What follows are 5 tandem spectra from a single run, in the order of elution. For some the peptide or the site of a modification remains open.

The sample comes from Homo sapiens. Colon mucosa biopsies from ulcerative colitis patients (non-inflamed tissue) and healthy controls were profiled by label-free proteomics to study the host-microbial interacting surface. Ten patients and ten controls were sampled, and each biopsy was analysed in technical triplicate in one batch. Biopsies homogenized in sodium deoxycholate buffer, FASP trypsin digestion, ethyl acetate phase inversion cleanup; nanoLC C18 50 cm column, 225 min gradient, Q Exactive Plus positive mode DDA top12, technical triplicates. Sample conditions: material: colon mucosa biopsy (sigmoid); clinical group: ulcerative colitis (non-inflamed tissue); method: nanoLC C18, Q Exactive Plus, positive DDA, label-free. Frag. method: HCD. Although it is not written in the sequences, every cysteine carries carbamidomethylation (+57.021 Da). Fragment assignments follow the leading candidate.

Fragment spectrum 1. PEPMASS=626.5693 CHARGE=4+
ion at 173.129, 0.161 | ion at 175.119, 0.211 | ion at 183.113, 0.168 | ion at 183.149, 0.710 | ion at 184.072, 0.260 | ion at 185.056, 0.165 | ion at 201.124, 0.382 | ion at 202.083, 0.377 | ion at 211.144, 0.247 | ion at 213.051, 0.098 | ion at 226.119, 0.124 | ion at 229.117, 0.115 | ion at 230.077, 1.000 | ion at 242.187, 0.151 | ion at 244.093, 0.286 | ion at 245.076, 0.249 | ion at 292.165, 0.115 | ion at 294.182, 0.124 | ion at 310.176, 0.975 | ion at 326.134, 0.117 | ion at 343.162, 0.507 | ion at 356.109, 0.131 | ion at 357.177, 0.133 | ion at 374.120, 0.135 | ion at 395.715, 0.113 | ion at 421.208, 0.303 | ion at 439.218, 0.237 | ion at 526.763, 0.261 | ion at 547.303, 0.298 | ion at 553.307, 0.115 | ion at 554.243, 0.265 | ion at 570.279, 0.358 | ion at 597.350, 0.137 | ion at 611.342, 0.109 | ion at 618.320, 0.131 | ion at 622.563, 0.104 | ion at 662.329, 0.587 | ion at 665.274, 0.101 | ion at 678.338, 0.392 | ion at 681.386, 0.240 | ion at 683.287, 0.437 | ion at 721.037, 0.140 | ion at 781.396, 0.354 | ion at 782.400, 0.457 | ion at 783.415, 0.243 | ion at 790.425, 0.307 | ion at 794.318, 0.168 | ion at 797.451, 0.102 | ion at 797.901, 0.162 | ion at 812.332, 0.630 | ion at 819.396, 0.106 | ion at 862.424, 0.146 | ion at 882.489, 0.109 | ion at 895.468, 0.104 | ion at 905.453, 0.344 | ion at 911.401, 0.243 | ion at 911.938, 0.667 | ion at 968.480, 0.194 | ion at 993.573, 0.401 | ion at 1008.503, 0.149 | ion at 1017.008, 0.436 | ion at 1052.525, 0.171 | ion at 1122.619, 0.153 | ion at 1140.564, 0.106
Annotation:
* 310.176 = y2
* 439.218 = y3
* 554.243 = y4
* 683.287 = y5
* 812.332 = y6
* 911.401 = y7
* 911.938 = y14 2+
* 968.480 = y15 2+
* 1017.008 = y16 2+
* 678.338 = y16 3+
* 721.037 = y17 3+
* 230.077 = b2
* 343.162 = b3
* 292.165 = y2-H2O
* 421.208 = y3-H2O
* 665.274 = y5-H2O
* 794.318 = y6-H2O
* 213.051 = b2-NH3
* 326.134 = b3-NH3
* 202.083 = a2
* 183.149 = int(PI-CO)
* 201.124 = int(DI-CO)
* 211.144 = int(PI)
* 229.117 = int(DI)
* 242.187 = int(IK)
* 245.076 = int(ED)
* 356.109 = int(EED-H2O)
* 374.120 = int(EED)
* 681.386 = int(PIWQR)
Sequence: NDIKPIWQRPSKEVEEDEYK
Certainty: almost certain
Molecular formula: C111H171N29O37; Protein's organism: Homo sapiens; Order not fixed by the main ion series: N1-D2, W7-E13, Y19-K20

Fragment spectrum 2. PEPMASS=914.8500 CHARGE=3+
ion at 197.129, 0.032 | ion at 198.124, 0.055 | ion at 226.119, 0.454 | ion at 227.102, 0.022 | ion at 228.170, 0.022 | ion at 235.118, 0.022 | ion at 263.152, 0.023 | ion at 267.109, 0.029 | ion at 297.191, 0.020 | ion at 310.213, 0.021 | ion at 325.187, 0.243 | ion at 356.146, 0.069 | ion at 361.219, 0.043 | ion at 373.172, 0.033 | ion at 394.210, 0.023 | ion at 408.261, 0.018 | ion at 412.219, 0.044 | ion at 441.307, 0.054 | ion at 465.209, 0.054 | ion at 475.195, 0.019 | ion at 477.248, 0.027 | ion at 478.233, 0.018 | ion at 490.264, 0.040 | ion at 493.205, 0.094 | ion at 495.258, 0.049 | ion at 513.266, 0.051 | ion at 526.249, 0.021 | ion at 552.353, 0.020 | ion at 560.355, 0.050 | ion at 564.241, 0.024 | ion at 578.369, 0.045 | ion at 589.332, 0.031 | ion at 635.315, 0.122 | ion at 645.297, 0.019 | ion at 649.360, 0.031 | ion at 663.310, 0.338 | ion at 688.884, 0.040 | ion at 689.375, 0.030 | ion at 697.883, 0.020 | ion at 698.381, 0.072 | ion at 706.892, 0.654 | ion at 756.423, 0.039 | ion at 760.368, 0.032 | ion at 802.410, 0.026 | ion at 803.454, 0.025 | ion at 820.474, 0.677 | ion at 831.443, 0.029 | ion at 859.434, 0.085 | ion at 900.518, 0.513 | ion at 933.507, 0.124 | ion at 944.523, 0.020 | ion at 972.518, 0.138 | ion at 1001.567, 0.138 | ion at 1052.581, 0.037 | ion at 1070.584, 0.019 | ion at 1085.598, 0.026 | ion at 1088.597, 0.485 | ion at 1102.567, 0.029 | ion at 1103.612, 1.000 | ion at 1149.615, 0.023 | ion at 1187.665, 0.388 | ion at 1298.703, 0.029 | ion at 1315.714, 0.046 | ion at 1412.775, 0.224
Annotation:
* 361.219 = y3
* 490.264 = y4
* 589.332 = y5
* 803.454 = y7
* 900.518 = y8
* 1001.567 = y9
* 1088.597 = y10
* 1187.665 = y11
* 1315.714 = y12
* 1412.775 = y13
* 706.892 = y13 2+
* 756.423 = y14 2+
* 820.474 = y15 2+
* 1103.612 = b9
* 1070.584 = y10-H2O
* 1298.703 = y12-NH3
* 649.360 = y12-H2O 2+
* 697.883 = y13-H2O 2+
* 698.381 = y13-NH3 2+
* 1085.598 = b9-H2O
* 197.129 = int(VP)
* 198.124 = int(PQ-CO)
* 226.119 = int(PQ)
* 228.170 = int(KV)
* 325.187 = int(VPQ)
* 412.219 = int(PQVS)
* 513.266 = int(PQVST)
Sequence: [Carbamyl]-N[Deamidated]ALLVRYTKKVPQVSTPTLVEVSR
Certainty: more likely than not
Other possibilities: [Carbamyl]-NALLVRYTKKVPQVSTPTLVEVSR via the M+1 peak - less likely
The 1 Da shift has two readings: isotope or deamidation.
Protein's organism: Homo sapiens

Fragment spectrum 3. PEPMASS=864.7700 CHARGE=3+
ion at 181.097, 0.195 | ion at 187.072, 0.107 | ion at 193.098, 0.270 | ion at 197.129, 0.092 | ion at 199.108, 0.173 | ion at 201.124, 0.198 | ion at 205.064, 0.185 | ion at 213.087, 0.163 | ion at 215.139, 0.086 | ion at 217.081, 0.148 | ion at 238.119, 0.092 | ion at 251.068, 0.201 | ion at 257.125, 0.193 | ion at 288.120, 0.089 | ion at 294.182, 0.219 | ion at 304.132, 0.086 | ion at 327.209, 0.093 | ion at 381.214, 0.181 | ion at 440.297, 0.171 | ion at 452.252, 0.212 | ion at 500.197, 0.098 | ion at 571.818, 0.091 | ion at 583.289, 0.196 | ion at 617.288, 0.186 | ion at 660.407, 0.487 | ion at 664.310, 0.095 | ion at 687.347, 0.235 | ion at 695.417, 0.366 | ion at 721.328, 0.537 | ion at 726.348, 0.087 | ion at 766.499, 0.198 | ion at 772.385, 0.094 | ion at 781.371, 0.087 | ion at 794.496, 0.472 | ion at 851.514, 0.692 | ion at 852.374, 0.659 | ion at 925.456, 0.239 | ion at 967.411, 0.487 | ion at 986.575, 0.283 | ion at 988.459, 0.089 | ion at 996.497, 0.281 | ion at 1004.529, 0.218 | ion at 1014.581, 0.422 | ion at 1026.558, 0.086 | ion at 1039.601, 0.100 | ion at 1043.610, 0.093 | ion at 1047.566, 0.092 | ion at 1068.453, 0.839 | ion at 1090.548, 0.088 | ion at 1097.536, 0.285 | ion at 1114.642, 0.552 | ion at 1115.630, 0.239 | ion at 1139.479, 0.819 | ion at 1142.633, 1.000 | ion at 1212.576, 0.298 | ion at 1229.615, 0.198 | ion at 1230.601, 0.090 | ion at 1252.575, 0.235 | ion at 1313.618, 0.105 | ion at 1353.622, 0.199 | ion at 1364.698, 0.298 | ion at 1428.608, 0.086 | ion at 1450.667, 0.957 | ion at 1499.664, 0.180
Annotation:
* 664.310 = y5
* 721.328 = y6
* 852.374 = y7
* 967.411 = y8
* 1068.453 = y9
* 1139.479 = y10
* 1252.575 = y11
* 1353.622 = y12
* 1450.667 = y13
* 327.209 = b3
* 440.297 = b4
* 695.417 = b7
* 794.496 = b8
* 851.514 = b9
* 1014.581 = b10
* 1142.633 = b11
* 571.818 = b11 2+
* 766.499 = a8
* 986.575 = a10
* 1114.642 = a11
* 181.097 = int(PT-H2O)
* 197.129 = int(TL-H2O)
* 199.108 = int(PT)
* 215.139 = int(TL)
* 217.081 = int(TD)
* 288.120 = int(ATD)
Sequence: LGRIPSAVGYQPTLATDMGTMQER
Certainty: almost certain
Molecular formula: C110H182N32O36S2; Protein's organism: Homo sapiens; Order not fixed by the main ion series: L1-R3, P5-A7, T20-R24

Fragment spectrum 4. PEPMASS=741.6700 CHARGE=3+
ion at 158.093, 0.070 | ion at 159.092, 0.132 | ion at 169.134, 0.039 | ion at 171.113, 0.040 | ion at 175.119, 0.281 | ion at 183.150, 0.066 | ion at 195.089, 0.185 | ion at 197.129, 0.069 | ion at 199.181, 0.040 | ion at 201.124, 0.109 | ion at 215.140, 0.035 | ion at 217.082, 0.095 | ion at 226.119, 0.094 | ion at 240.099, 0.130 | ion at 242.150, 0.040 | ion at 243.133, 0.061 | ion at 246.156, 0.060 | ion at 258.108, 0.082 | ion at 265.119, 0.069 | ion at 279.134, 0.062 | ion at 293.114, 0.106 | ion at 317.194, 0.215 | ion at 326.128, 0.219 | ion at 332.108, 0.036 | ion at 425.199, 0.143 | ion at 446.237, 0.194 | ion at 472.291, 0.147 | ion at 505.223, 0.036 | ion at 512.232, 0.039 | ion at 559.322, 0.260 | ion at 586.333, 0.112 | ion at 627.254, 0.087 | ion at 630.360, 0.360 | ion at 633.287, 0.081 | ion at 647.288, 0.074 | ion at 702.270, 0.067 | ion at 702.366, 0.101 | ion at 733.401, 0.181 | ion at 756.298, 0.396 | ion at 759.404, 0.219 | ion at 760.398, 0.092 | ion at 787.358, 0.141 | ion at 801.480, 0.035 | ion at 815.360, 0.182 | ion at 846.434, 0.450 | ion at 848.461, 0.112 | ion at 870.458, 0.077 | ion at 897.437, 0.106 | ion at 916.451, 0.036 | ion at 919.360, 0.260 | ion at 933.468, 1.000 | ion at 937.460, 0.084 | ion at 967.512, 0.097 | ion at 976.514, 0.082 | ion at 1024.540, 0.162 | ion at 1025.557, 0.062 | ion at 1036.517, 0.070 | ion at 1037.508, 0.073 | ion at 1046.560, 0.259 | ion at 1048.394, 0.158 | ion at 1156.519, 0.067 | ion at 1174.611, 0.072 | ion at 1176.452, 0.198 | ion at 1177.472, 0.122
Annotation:
* 175.119 = y1
* 246.156 = y2
* 317.194 = y3
* 446.237 = y4
* 559.322 = y5
* 630.360 = y6
* 759.404 = y7
* 846.434 = y8
* 933.468 = y9
* 1046.560 = y10
* 1174.611 = y11
* 195.089 = b2
* 326.128 = b3
* 425.199 = b4
* 512.232 = b5
* 627.254 = b6
* 756.298 = b7
* 919.360 = b8
* 1048.394 = b9
* 1176.452 = b10
* 158.093 = y1-NH3
* 916.451 = y9-NH3
* 201.124 = int(LS)
* 215.140 = int(LE-CO)
* 217.082 = int(SE)
* 240.099 = int(EQ-H2O)
* 242.150 = int(QL)
* 243.133 = int(LE)
* 258.108 = int(EQ)
* 265.119 = int(EY-CO)
* 293.114 = int(EY)
* 332.108 = int(SDE)
Sequence: GHMVSDEYEQLSSEALEAAR via the M+1 peak
Certainty: highly likely
Molecular formula: C92H144N26O36S; Order not fixed by the main ion series: G1-H2

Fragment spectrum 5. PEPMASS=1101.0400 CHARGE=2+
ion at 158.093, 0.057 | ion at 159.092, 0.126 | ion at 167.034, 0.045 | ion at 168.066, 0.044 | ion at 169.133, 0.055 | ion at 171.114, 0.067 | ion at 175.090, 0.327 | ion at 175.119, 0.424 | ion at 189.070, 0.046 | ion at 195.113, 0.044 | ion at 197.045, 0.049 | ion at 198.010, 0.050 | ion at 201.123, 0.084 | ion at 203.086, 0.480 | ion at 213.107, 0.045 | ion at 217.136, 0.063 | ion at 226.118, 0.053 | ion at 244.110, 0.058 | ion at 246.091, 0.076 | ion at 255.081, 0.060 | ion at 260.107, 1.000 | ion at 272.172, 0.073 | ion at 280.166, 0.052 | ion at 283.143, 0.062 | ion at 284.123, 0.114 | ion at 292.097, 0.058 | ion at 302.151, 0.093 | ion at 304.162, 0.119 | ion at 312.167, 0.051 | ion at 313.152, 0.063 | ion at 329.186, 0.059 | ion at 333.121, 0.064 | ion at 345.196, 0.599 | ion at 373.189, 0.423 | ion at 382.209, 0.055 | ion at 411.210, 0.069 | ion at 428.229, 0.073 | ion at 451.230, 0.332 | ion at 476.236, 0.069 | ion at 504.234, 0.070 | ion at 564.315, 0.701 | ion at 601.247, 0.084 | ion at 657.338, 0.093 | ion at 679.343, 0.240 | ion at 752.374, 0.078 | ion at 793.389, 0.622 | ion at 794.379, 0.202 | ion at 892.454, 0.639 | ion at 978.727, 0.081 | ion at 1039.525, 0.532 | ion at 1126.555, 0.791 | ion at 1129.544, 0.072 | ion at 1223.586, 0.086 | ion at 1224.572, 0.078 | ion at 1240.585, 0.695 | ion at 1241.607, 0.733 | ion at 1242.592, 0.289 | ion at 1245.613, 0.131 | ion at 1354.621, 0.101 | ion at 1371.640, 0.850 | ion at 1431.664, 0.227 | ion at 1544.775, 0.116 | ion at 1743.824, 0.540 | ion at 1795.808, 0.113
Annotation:
* 175.119 = y1
* 304.162 = y2
* 451.230 = y3
* 564.315 = y4
* 679.343 = y5
* 793.389 = y6
* 892.454 = y7
* 1039.525 = y8
* 1126.555 = y9
* 1371.640 = y11
* 1743.824 = y15
* 158.093 = y1-NH3
* 1354.621 = y11-NH3
* 171.114 = int(GI)
* 175.090 = int(AM-CO)
* 189.070 = int(MG)
* 203.086 = int(AM)
* 246.091 = int(MN)
* 260.107 = int(AMG)
* 302.151 = int(MGI)
* 333.121 = int(MNS)
* 373.189 = int(AMGI)
Sequence: [Acetyl]-ISSKAMGIMNSFVNDIFER
Certainty: highly likely
Other possibilities: ISSK[Acetyl]AMGIMNSFVNDIFER - less likely
Same sequence; the site is what is uncertain.
Molecular formula: C96H153N25O30S2; Order not fixed by the main ion series: I1-K4, A5-I8, M9-N10